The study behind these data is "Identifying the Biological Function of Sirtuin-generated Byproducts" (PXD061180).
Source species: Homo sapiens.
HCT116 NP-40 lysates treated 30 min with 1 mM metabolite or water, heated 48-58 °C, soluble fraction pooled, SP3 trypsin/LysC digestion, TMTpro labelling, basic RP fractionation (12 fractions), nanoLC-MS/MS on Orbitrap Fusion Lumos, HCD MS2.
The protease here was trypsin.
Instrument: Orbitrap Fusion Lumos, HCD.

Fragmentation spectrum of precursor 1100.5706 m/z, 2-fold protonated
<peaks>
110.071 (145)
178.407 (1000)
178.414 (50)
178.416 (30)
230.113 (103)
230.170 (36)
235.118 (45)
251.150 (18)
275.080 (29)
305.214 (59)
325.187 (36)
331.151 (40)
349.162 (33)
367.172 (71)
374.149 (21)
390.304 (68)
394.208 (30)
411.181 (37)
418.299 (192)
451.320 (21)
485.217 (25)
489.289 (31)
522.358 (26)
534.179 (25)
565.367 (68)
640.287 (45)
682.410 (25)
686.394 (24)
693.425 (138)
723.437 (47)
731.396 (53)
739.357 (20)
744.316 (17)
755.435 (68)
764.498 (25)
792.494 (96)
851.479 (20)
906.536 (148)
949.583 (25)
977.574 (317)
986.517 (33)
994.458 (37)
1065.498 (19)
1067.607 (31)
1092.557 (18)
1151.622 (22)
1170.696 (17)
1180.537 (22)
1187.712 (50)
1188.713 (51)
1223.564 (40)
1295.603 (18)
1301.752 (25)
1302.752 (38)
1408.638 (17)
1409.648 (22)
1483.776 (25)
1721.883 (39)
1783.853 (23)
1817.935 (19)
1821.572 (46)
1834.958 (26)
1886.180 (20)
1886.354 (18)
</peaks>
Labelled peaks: 110.071: Imm-H, 230.113: y2, 305.214: intact tag, 325.187: int. PIN, 349.162: y3-H2O, 367.172: y3, 374.149: int. NC[+57.0215]V, 390.304: a1, 411.181: int. C[+57.0215]LH, 418.299: b1, 485.217: int. PINC[+57.0215], 534.179: int. NC[+57.0215]VC[+57.0215], 565.367: b2, 640.287: y5, 693.425: b3, 739.357: y6, 744.316: int. PINC[+57.0215]VC[+57.0215], 764.498: a4, 792.494: b4, 906.536: b5, 949.583: a6, 977.574: b6, 1187.712: b8, 1188.713: b8 isotope, 1223.564: y10, 1301.752: b9, 1302.752: b9 isotope, 1408.638: y12, 1409.648: y12 isotope
Peptide candidates:
1) [+304.2071]-IFQVNAPINC[+57.0215]VC[+57.0215]LHPN (0.99)
Modifications: a TMTpro tag on the N-terminus, carbamidomethylation on C10 and carbamidomethylation on C12 | Mass error: +0.6 ppm | Share of listed intensity explained: 49% | Bond coverage: 12 of 15 | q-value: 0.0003 | From protein: Target of rapamycin complex subunit LST8 (MLST8, Q9BVC4) | Position in protein: 124-139 | Species: Homo sapiens | Peptide ends: one end was not made by the enzyme | Residues the ladder does not order: P7-I8, C12-L13, P15-N16